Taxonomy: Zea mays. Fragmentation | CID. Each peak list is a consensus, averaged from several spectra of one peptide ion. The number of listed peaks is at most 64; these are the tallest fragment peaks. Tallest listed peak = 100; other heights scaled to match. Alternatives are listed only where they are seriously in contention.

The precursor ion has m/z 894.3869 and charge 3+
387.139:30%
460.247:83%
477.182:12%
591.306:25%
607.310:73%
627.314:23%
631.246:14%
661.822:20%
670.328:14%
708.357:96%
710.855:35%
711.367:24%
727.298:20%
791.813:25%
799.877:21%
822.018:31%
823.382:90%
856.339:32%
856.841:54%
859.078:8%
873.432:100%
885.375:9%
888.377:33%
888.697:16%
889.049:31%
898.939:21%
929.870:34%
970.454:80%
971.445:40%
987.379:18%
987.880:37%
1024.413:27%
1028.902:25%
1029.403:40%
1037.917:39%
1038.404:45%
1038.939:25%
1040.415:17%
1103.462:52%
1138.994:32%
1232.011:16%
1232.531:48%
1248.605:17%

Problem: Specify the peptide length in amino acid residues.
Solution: Number of residues: 23.

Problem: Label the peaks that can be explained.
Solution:
460.247  y4
607.310  y5
708.357  y6
823.382  y7
970.454  y8
1038.939  y18++
1103.462  y19++
1138.994  y20++
1232.011  y21++
727.298  b13++
791.813  b14++
856.339  b15++
929.870  b16++
987.379  b17++
1037.917  b18++
387.139  b3-H2O
1028.902  b18-H2O++
888.377  parent-H2O+++
888.697  parent-NH3+++
856.841  b15++ isotope
971.445  y8 isotope
987.880  b17++ isotope
1029.403  b18-H2O++ isotope
1038.404  b18++ isotope

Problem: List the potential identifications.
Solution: MSWAEAAHPDELDEEFDTFPTSR
Match confidence: 99%